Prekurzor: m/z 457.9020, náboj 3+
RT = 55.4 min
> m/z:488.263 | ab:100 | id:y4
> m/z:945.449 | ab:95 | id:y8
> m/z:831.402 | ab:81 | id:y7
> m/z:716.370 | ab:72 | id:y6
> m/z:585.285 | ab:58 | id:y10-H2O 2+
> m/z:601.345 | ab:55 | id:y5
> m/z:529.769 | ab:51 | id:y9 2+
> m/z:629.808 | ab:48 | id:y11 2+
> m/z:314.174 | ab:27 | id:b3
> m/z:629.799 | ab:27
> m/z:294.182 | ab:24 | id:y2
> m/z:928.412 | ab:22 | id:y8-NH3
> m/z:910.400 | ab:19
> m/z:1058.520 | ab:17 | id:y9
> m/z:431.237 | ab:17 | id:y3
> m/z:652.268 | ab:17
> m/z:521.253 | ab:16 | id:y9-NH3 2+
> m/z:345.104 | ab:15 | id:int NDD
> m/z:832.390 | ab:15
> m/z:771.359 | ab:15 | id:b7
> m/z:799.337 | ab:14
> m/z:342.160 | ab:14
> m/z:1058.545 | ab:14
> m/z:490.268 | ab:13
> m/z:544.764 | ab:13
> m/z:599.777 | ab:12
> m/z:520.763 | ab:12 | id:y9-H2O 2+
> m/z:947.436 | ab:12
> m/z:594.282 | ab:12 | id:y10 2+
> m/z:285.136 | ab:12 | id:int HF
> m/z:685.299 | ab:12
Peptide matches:
1. LAELNDDIGHFK (0.99)
Modified residues: none
Calculated mass: 1370.6830 Da
Precursor mass error: +0.8 ppm
Share of listed intensity explained: 81%
Bonds covered: 10 of 11
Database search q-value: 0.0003
Observed mass: 1370.684 Da
Order not fixed by the main ion series: F11-K12

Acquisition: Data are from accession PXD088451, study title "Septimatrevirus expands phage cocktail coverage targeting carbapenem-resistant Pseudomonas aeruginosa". Proteins extracted in SDT buffer at 95°C, FASP digestion with trypsin, peptides extracted with formic acid/acetonitrile into PEG-preloaded vials; nanoLC (RSLC, 2-column, 108 min) DDA on timsTOF HT. Proteolysis was carried out with trypsin. Instrument: timsTOF HT.